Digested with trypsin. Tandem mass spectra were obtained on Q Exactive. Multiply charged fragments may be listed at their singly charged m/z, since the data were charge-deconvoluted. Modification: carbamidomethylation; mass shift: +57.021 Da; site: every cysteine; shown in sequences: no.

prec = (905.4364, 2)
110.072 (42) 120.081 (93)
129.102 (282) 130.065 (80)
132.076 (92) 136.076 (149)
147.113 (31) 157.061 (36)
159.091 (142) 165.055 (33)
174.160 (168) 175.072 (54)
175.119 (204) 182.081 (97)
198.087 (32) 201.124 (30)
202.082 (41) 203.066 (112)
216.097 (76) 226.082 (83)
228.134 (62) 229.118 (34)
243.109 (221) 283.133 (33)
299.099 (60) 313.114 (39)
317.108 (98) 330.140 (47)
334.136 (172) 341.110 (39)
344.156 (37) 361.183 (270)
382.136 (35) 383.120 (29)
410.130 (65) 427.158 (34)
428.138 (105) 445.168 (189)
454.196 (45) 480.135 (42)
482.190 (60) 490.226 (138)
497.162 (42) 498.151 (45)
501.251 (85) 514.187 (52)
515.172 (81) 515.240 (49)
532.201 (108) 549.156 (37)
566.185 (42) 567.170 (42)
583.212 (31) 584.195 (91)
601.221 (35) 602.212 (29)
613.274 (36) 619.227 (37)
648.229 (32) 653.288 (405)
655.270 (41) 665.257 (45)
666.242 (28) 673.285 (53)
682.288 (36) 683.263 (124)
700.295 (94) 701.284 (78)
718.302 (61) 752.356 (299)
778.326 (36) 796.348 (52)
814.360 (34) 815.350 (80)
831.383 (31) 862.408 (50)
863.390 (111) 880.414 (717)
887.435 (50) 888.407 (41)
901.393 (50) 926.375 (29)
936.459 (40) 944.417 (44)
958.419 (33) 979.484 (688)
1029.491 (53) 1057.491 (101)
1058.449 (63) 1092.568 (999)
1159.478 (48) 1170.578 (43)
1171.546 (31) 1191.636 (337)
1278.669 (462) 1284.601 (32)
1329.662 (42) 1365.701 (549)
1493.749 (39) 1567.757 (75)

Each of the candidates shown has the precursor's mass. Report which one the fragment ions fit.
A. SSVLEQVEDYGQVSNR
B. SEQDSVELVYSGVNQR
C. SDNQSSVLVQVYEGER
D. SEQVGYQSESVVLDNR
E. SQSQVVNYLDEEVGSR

SDNQSSVLVQVYEGER (C). Counting the matched b and y ions gives 2 for A, 2 for B, 19 for C, 1 for D and 2 for E.

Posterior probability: 0.99
Assigned peaks: 1092.568 -> y9, 880.414 -> y7, 979.484 -> y8, 1365.701 -> y12, 1278.669 -> y11, 653.288 -> y5, 1191.636 -> y10, 752.356 -> y6, 361.183 -> y3, 243.109 -> NQ internal, 175.119 -> y1, 445.168 -> b4, 136.076 -> Imm-Y, 490.226 -> y4, 203.066 -> b2, 863.390 -> y7-NH3, 532.201 -> b5, 428.138 -> b4-NH3, 317.108 -> b3, 700.295 -> b7-H2O, 515.172 -> b5-NH3, 216.097 -> QS internal, 228.134 -> VQ internal, 718.302 -> b7, 299.099 -> b3-H2O, 175.072 -> a2, 514.187 -> b5-H2O, 862.408 -> y7-H2O, 330.140 -> NQS internal, 1493.749 -> y13, 619.227 -> b6, 344.156 -> y3-NH3, 601.221 -> b6-H2O, 427.158 -> b4-H2O, 814.360 -> b8-NH3, 198.087 -> QS-H2O internal, 831.383 -> b8